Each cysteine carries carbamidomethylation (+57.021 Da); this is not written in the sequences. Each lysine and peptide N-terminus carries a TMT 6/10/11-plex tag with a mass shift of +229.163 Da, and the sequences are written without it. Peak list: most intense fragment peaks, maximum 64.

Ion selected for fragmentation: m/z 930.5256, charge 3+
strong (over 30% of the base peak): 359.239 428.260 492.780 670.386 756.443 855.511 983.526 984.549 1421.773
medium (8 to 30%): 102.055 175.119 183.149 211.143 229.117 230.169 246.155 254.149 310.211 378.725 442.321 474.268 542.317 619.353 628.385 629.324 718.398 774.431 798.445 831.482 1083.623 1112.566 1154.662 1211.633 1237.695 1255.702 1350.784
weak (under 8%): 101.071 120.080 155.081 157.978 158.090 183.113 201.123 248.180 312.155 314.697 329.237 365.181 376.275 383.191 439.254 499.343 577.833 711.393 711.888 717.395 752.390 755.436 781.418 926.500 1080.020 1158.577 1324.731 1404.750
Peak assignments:
immonium Q 101.071
immonium E 102.055
y1-NH3 158.090
y1 175.119
internal LP-CO 183.149
internal VE-CO 201.123
internal LP 211.143
internal VE 229.117
intact tag 230.169
y2 246.155
internal PIV 310.211
internal PVD 312.155
b1 329.237
y3 359.239
internal PIVE 439.254
b2 442.321
y4 474.268
b3 499.343
b4 628.385
y6 670.386
y13(2+) 711.393
b5 756.443
y7-NH3 781.418
y7 798.445
b6 855.511
y8 926.500
y9 983.526
b7 984.549
b8 1083.623
y10 1112.566
b9 1154.662
y11 1211.633
b10-H2O 1237.695
b10 1255.702
b11-H2O 1350.784
y13-NH3 1404.750
y13 1421.773
Ranking:
#1 VLGEQVEVATLPIVEGQQPVDIAR: 99%
PTMs: only the fixed ones | Formula: C121[13C]4H210N31[15N]O39 | Bonds covered: 21 of 23 | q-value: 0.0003 | Species: Qipengyuania flava | Order not fixed by the main ion series: P12-I13, P19-V20

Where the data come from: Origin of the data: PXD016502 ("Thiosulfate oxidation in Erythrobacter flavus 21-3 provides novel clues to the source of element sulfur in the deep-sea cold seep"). The sample derives from Qipengyuania flava. The study asks how the cold-seep bacterium Erythrobacter flavus 21-3, which lacks the Sox complex, oxidises thiosulfate and makes zero-valent sulfur. TMT proteomics compared cells grown in 2216E medium with or without 40 mM thiosulfate, harvested at 18 h and 36 h, in three biological replicates. Candidate genes were then tested with knockout mutants. Experimental condition: strain: 21-3; genome: CP032228; material: cells; genotype: wild type; medium: 2216E marine broth in artificial seawater. The protease here was trypsin. For these measurements the instrument was Q Exactive Plus and fragmentation was done by HCD.